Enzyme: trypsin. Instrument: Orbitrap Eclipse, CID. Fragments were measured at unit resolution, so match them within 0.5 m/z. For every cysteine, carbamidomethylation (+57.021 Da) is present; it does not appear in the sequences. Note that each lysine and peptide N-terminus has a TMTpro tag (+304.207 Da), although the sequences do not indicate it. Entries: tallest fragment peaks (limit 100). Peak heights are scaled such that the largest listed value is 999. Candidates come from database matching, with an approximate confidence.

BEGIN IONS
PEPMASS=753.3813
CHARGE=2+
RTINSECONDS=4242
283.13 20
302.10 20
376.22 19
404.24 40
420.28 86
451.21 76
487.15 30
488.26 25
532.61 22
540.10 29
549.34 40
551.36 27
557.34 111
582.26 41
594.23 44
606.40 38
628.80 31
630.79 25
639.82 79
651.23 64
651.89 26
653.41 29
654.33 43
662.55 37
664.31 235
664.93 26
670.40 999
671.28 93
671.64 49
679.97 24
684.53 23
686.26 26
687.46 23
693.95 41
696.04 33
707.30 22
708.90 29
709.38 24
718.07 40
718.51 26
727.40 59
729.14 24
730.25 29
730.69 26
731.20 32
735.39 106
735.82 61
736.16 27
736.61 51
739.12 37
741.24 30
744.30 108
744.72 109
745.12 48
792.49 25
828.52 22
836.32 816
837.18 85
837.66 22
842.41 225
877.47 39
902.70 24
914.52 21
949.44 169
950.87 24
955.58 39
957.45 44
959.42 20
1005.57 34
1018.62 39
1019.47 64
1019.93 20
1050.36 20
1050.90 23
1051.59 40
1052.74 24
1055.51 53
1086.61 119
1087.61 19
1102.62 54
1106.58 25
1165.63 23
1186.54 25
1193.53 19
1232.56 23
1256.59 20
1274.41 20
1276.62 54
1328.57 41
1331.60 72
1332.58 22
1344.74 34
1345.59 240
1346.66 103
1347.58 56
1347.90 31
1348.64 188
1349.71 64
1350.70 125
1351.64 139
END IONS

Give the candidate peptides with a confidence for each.
DEDGDLPWVR, high, 99%

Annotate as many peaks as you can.
- 557.34: y4
- 670.40: y5
- 842.41: y7
- 957.45: y8
- 1086.61: y9
- 420.28: b1
- 549.34: b2
- 664.31: b3
- 836.32: b5
- 949.44: b6
- 1232.56: b8
- 1331.60: b9
- 653.41: y5-NH3
- 744.72: p-H2O++
- 671.28: y5 isotope
- 837.18: b5 isotope
- 1087.61: y9 isotope
- 1332.58: b9 isotope

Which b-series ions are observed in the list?
b1, b2, b3, b5, b6, b8 and b9.

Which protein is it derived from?
Malonyl CoA-acyl carrier protein transacylase (KY5_7337, A0A291QLM9), residues 5953 to 5962.

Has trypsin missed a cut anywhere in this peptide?
None present.

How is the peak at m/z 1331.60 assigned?
The peak at m/z 1331.60 is the ion b9, which here means the first 9 residues (DEDGDLPWV), charge 1+.